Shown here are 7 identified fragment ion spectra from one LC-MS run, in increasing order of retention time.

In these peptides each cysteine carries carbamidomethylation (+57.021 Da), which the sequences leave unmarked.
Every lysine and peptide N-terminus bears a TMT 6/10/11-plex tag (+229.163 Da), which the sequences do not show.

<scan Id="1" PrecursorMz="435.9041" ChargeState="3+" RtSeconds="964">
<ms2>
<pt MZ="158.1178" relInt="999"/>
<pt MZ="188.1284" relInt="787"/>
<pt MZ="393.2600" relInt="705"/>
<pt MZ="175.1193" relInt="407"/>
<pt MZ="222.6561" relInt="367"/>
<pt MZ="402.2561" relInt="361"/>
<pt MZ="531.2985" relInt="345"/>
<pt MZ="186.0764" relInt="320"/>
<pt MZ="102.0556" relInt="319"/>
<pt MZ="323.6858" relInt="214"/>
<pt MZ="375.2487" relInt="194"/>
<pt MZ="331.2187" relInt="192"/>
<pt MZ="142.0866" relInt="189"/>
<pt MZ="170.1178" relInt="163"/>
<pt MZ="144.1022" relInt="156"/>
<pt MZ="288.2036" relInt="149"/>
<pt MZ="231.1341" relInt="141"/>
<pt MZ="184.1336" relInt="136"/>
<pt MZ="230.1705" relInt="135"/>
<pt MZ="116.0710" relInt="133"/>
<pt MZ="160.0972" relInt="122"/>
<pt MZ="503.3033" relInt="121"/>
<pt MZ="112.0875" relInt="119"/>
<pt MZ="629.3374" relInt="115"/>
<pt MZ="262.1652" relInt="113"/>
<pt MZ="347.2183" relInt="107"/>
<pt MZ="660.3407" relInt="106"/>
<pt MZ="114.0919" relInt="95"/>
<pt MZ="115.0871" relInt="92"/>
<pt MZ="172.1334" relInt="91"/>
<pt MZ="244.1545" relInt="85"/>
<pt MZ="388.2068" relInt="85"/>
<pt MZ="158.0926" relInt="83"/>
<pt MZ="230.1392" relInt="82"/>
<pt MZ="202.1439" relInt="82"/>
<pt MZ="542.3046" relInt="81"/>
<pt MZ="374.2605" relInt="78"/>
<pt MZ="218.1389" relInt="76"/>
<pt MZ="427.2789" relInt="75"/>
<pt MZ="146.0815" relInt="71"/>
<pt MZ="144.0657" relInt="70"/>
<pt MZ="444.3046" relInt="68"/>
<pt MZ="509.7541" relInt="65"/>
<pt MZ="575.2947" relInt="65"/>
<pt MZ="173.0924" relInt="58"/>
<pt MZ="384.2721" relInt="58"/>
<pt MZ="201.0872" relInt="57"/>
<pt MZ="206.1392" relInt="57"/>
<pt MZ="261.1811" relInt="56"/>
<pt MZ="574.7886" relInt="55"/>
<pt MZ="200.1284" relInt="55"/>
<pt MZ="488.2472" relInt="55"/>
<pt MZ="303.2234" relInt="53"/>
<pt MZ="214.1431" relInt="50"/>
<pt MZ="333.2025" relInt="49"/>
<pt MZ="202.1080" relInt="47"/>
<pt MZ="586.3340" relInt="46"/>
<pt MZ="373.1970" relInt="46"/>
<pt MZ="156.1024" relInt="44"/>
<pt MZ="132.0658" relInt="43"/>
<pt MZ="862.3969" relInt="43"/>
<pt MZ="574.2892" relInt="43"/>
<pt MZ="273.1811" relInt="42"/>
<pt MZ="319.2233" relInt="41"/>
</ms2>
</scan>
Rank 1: TAEESDRLR, probability 99%
Peaks accounted for: 102.0556 imm. E | 112.0875 imm. R-NH3 | 158.0926 y1-NH3 | 175.1193 y1 | 214.1431 y3-NH3++ | 222.6561 y3++ | 230.1705 whole tag | 288.2036 y2 | 303.2234 a1 | 323.6858 y5++ | 331.2187 b1 | 374.2605 a2 | 388.2068 y6++ | 402.2561 b2 | 427.2789 y3-NH3 | 444.3046 y3 | 488.2472 y8++ | 503.3033 a3 | 509.7541 b7++ | 531.2985 b3 | 542.3046 y4-NH3 | 629.3374 y5-NH3 | 660.3407 b4 | 862.3969 b6

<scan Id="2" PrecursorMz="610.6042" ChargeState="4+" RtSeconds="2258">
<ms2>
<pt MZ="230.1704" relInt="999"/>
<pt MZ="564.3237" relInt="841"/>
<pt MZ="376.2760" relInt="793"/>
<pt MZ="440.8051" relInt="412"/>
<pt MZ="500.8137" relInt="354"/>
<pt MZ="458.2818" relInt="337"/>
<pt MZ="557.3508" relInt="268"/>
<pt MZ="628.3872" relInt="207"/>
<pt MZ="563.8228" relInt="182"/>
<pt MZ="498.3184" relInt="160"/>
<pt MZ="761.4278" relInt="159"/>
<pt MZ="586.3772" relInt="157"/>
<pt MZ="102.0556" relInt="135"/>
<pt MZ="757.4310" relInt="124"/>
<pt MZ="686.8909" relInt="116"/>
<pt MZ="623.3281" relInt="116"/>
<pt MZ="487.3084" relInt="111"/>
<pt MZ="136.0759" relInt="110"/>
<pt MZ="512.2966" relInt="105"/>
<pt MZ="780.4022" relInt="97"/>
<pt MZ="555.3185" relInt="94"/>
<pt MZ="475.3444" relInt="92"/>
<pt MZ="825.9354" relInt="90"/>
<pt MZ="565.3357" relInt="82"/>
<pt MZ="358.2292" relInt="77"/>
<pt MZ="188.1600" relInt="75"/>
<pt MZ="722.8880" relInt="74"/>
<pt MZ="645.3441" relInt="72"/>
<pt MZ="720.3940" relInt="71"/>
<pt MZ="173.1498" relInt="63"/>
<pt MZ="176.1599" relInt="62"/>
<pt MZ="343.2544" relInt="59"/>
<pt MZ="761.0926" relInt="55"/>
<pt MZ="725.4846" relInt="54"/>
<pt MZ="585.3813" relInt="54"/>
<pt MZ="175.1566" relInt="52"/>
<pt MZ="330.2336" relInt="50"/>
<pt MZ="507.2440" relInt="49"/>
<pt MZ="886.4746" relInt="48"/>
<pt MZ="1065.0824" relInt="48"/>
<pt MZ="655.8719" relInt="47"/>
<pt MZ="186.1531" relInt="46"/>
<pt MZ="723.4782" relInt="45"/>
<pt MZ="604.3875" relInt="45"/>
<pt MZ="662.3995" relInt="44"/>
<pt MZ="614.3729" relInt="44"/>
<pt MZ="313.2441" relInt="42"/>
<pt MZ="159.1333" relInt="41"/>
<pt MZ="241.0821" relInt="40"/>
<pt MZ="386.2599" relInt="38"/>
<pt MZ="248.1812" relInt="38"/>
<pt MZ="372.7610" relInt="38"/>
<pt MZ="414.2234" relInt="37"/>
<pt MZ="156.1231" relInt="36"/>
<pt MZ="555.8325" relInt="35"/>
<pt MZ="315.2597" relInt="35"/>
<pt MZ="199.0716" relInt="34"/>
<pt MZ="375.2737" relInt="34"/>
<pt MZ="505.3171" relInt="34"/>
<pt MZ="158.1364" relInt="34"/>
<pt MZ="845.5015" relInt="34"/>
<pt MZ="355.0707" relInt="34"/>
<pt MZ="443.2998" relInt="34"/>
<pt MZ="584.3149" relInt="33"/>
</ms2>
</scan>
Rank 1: QGKLDEAEDDFKK, probability 99%
Peaks accounted for: 102.0556 imm. E | 230.1704 whole tag | 330.2336 a1 | 358.2292 b1 | 376.2760 y1 | 440.8051 y3++ | 443.2998 b4++ | 498.3184 y4++ | 500.8137 b5++ | 555.8325 y5++ | 565.3357 b6++ | 586.3772 int. KLD | 655.8719 y7++ | 720.3940 y8++ | 722.8880 b9++ | 780.4022 b10++ | 825.9354 y10-NH3++

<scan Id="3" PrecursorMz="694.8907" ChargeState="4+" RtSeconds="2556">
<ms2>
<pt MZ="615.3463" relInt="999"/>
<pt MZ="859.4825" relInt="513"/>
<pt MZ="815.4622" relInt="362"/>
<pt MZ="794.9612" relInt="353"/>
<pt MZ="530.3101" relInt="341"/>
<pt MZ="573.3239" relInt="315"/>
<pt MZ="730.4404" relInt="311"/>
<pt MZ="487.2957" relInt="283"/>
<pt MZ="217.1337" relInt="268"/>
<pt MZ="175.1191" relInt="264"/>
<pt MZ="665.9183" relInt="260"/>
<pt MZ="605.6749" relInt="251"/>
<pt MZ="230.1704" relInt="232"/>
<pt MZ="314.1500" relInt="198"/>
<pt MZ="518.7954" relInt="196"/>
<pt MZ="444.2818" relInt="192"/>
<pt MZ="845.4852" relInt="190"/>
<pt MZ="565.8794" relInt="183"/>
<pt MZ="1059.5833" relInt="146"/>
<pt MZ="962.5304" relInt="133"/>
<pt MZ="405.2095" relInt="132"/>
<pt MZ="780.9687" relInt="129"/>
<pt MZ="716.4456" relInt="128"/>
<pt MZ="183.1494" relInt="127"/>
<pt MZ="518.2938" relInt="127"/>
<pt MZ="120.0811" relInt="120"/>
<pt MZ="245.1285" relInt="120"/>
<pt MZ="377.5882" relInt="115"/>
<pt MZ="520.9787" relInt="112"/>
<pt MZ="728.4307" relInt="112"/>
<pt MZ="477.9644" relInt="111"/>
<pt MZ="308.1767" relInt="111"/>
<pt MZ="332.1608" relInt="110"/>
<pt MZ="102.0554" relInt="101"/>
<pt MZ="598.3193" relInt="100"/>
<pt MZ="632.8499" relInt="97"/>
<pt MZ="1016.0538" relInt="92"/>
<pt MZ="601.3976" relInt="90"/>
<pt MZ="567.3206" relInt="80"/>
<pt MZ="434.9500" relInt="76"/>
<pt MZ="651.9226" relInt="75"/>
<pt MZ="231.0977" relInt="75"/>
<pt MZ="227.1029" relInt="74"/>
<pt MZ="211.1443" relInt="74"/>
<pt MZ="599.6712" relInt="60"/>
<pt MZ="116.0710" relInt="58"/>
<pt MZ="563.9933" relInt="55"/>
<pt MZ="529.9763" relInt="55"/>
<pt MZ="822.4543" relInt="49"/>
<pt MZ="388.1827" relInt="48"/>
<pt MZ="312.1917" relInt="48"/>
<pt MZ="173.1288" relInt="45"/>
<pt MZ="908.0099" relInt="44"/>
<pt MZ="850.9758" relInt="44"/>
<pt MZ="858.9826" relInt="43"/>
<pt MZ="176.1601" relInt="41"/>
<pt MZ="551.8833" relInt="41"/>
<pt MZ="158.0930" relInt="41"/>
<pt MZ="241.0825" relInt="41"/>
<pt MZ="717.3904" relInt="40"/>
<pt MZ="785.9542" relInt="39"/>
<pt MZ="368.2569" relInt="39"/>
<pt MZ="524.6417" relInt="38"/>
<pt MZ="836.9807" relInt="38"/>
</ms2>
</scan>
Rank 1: KKGEAEEEEPFSLPLTER, probability 99%
Peaks accounted for: 102.0554 imm. E | 120.0811 imm. F | 158.0930 y1-NH3 | 175.1191 y1 | 183.1494 int. LP-CO | 211.1443 int. LP | 217.1337 int. PF-CO | 227.1029 int. EP | 230.1704 whole tag | 231.0977 int. TE | 245.1285 int. PF | 308.1767 y5++ | 312.1917 int. PLT | 314.1500 int. PFS-H2O | 332.1608 int. PFS | 377.5882 b4+++ | 388.1827 y3-NH3 | 405.2095 y3 | 444.2818 b6+++ | 487.2957 b7+++ | 518.2938 y4 | 530.3101 b8+++ | 565.8794 b4++ | 573.3239 b9+++ | 598.3193 y5-NH3 | 601.3976 b5++ | 605.6749 b10+++ | 615.3463 y5 | 665.9183 b6++ | 728.4307 y6 | 730.4404 b7++ | 785.9542 b8-H2O++ | 794.9612 b8++ | 815.4622 y7 | 850.9758 b9-NH3++ | 859.4825 b9++ | 908.0099 b10++ | 962.5304 y8 | 1016.0538 b12-H2O++ | 1059.5833 y9

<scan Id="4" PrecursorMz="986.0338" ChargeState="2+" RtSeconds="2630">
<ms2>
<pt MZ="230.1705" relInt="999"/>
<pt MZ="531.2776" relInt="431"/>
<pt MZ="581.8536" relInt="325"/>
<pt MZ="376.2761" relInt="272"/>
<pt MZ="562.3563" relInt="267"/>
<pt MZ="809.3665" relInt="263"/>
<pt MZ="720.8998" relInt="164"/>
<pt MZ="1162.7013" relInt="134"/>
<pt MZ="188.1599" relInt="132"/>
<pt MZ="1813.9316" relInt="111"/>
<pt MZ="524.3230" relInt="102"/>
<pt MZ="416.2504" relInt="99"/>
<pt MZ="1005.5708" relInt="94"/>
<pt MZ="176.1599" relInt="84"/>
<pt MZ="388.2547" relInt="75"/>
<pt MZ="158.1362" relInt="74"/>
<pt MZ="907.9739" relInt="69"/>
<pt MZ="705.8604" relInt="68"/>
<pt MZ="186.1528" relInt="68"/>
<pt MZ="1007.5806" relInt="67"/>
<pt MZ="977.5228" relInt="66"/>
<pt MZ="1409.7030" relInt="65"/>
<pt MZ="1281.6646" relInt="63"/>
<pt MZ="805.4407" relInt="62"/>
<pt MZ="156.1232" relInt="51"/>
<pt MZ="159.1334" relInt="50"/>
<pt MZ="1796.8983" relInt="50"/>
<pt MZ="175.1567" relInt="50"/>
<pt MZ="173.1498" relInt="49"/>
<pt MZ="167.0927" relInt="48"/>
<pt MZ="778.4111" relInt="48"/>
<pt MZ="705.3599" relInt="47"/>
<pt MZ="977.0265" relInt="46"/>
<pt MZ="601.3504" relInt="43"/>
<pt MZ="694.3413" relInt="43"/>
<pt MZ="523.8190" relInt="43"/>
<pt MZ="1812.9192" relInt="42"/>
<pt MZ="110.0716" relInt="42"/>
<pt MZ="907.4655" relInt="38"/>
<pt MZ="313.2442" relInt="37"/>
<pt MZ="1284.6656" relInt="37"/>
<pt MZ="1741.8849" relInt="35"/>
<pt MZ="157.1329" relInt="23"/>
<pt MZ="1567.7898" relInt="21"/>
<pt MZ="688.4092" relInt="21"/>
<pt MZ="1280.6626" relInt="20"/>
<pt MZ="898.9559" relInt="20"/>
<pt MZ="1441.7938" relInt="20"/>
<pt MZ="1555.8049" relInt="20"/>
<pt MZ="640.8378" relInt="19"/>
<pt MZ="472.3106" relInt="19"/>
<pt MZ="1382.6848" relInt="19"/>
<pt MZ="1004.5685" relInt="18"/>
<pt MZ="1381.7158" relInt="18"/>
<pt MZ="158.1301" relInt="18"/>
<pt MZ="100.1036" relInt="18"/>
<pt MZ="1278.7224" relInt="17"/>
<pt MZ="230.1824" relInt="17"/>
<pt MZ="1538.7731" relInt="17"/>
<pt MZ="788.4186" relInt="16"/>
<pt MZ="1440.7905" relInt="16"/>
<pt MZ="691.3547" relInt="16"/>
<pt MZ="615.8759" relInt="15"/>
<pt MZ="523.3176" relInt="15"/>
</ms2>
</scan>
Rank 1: WDYDKNEWK, probability 99%
Peaks accounted for: 230.1705 whole tag | 376.2761 y1 | 388.2547 a1 | 416.2504 b1 | 472.3106 int. KN | 531.2776 b2 | 562.3563 y2 | 581.8536 y5++ | 601.3504 int. KNE | 640.8378 b6++ | 694.3413 b3 | 705.3599 b7++ | 705.8604 b7++ isotope | 720.8998 y7++ | 778.4111 y8++ | 788.4186 y4-NH3 | 805.4407 y4 | 809.3665 b4 | 977.0265 p-H2O++ | 977.5228 p-NH3++ | 1162.7013 y5 | 1280.6626 b6 | 1381.7158 a7 | 1409.7030 b7 | 1440.7905 y7 | 1441.7938 y7 isotope | 1555.8049 y8

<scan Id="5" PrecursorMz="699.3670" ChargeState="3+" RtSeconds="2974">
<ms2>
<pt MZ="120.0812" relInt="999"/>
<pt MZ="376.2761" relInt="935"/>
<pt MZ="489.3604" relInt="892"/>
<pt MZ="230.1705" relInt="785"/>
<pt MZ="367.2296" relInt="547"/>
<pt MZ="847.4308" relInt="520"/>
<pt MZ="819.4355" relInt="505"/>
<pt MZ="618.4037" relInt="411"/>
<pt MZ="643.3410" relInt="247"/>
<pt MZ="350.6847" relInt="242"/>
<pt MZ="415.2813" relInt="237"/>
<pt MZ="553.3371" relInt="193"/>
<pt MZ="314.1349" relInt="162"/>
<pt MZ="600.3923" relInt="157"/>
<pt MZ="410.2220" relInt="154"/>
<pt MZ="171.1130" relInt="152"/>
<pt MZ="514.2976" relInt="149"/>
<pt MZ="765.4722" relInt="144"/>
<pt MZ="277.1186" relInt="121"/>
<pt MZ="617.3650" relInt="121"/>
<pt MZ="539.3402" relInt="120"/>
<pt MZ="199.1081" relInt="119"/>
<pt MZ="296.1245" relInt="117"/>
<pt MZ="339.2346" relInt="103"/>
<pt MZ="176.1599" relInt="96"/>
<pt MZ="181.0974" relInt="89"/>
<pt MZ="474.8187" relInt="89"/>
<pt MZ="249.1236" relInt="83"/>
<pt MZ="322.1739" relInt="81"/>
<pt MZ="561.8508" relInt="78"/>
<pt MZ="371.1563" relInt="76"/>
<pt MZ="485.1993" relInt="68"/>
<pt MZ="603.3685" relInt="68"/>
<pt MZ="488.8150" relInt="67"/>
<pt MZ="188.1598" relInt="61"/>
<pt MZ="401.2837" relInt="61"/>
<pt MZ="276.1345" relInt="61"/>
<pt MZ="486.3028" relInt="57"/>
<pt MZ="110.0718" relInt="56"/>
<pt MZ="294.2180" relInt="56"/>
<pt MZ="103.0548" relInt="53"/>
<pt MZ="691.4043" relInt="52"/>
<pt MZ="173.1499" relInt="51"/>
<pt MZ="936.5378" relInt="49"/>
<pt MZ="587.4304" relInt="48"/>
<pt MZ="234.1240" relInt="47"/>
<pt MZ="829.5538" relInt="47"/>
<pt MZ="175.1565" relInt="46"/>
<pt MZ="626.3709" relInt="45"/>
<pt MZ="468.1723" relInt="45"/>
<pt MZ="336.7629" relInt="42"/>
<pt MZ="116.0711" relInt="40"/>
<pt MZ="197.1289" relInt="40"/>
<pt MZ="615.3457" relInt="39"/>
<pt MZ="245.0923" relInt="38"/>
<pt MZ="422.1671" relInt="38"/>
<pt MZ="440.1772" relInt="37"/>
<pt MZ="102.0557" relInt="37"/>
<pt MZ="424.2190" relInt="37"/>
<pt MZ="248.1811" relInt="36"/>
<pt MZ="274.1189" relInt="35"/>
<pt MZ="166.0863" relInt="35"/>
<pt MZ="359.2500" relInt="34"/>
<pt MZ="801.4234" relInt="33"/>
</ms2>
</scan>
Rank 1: HFEGFPTDGNFELK, probability 99%
Peaks accounted for: 102.0557 imm. E | 110.0718 imm. H | 120.0812 imm. F | 171.1130 int. PT-CO | 181.0974 int. PT-H2O | 199.1081 int. PT | 230.1705 whole tag | 249.1236 int. FE-CO | 277.1186 int. FE | 296.1245 int. PTD-H2O | 314.1349 int. PTD | 322.1739 b3++ | 339.2346 a1 | 350.6847 b4++ | 359.2500 y1-NH3 | 367.2296 b1 | 371.1563 int. PTDG | 376.2761 y1 | 424.2190 b5++ | 485.1993 int. PTDGN | 486.3028 a2 | 489.3604 y2 | 514.2976 b2 | 600.3923 y3-H2O | 615.3457 a3 | 618.4037 y3 | 643.3410 b3 | 765.4722 y4 | 819.4355 a5 | 847.4308 b5 | 936.5378 y6

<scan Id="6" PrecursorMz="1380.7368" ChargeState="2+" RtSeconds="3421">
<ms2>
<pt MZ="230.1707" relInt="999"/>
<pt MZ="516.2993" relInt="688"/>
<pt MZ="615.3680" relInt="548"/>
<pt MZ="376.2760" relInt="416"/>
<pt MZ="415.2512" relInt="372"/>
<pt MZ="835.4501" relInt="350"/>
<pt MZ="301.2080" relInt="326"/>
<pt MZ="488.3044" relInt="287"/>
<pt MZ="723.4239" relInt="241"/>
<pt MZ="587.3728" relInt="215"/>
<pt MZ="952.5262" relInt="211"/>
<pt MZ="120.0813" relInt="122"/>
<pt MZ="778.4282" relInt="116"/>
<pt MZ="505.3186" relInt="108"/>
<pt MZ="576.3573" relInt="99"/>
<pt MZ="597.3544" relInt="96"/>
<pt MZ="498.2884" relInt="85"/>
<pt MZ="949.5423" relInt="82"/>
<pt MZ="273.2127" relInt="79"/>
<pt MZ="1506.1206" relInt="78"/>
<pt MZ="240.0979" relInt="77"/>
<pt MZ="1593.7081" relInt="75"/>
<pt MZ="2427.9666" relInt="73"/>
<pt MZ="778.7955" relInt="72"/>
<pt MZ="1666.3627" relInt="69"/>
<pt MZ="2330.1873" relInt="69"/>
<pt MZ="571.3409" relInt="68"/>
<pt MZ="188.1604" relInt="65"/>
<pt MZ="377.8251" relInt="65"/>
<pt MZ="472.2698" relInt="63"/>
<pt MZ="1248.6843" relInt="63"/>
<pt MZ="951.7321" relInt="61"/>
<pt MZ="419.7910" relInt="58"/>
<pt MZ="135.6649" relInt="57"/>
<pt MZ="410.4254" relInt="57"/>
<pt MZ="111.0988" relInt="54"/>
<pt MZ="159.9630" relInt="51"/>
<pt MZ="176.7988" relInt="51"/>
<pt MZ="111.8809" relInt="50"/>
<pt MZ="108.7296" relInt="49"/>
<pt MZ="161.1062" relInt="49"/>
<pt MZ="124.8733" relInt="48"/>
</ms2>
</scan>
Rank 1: ANTVYGLGFASEQQLTQFAEK, probability 99%
Peaks accounted for: 120.0813 imm. F | 230.1707 whole tag | 273.2127 a1 | 301.2080 b1 | 376.2760 y1 | 415.2512 b2 | 488.3044 a3 | 498.2884 b3-H2O | 505.3186 y2 | 516.2993 b3 | 576.3573 y3 | 587.3728 a4 | 597.3544 b4-H2O | 615.3680 b4 | 723.4239 y4 | 778.4282 b5 | 835.4501 b6 | 952.5262 y6

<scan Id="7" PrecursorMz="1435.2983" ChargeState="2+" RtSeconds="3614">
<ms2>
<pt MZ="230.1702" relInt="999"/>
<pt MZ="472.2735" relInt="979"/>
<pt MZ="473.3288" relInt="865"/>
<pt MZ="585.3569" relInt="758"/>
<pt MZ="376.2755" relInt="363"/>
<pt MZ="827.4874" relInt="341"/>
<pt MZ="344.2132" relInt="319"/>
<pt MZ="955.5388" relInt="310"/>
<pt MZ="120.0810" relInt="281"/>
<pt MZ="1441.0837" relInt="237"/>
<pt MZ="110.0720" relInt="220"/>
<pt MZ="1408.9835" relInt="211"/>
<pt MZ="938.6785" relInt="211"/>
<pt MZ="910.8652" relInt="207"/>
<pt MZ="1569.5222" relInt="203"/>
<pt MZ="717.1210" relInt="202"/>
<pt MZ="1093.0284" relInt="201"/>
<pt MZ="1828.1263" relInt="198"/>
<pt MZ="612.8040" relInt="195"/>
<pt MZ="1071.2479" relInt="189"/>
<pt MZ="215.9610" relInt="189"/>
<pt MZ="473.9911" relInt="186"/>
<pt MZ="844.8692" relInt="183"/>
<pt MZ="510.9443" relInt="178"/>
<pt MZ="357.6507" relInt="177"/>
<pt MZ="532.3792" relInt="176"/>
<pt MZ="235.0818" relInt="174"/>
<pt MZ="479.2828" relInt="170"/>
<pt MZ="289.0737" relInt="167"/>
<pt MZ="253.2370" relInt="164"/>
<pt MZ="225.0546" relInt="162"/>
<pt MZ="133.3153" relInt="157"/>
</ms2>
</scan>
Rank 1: NQLLEQFPGIEPWLNQIM(ox)PK, probability 90%
Peaks accounted for: 120.0810 imm. F | 230.1702 whole tag | 344.2132 b1 | 376.2755 y1 | 472.2735 b2 | 473.3288 y2 | 585.3569 b3 | 827.4874 b5 | 955.5388 b6

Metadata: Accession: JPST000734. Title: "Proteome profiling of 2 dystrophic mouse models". The sample was prepared from Mus musculus. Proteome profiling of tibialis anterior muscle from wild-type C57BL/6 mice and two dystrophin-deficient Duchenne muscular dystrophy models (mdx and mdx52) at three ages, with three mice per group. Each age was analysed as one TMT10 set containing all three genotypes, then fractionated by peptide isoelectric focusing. Sample conditions: strain: C57BL/6 background; material: tibialis anterior muscle; health: mixed: healthy and Duchenne muscular dystrophy models; time: 16 weeks of age; multiplexed genotypes: wild type, mdx, mdx52 (3 mice each); fraction: IEF fraction 57. Cleavage enzyme: trypsin. These are HCD spectra acquired on Q Exactive.